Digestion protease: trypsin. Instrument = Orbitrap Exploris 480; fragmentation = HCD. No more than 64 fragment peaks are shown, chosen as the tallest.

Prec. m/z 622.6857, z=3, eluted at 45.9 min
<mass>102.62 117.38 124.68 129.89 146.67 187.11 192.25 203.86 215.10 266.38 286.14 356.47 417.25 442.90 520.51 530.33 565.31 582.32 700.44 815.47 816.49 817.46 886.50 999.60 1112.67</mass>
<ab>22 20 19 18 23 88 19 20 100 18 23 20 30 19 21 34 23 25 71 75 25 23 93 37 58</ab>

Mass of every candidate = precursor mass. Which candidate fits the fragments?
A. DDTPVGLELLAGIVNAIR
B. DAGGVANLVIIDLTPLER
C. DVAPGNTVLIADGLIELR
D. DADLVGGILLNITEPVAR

C, that is, DVAPGNTVLIADGLIELR. Ion matches (b and y): 0 for A, 1 for B, 9 for C and 0 for D.

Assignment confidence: 0.99
Interpreted peaks:
187.11 a2
215.10 b2
286.14 b3
417.25 y3
530.33 y4
700.44 y6
815.47 y7
886.50 y8
999.60 y9
1112.67 y10